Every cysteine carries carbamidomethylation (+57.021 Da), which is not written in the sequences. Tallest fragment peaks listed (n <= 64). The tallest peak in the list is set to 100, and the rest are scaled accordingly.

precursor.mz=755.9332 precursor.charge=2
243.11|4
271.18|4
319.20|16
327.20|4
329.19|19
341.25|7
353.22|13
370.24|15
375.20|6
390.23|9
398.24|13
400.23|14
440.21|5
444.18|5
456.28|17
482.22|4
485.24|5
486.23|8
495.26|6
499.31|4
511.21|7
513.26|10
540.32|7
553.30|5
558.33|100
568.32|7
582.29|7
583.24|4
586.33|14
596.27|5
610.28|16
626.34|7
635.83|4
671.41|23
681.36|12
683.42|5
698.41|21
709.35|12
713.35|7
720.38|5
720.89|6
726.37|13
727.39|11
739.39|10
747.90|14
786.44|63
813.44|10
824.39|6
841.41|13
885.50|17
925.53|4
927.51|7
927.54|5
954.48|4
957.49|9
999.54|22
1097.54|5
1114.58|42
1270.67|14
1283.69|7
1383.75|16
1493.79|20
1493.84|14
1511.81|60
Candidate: KVLDQLDLSVAPGR [good]
PTMs: none
Chemical formula: C66H115N19O21
Matched intensity: 12%
Species: Caulobacter vibrioides
Peaks accounted for:
y3	329.19
y4	400.23
y5	499.31
y6	586.33
y9	927.54
y12	1283.69
b3	341.25
b4	456.28
b8	925.53
y6-H2O	568.32
Probable co-eluting peptide: AGIGVDNVDIPAATAK (2+), giving y3 319.20, y4 390.23, b5 398.24, b6 513.26, y6 558.33, y7 671.41, y8 786.44, b9 841.41, y9 885.50, b10 954.48, y10 999.54, y11 1114.58

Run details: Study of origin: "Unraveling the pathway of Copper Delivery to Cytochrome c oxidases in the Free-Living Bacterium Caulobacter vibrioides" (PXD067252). Sample origin: Caulobacter vibrioides NA1000. Sample details: strain: NA1000; material: whole cells. Proteolysis was carried out with trypsin. The experiment used timsTOF Pro as its mass spectrometer.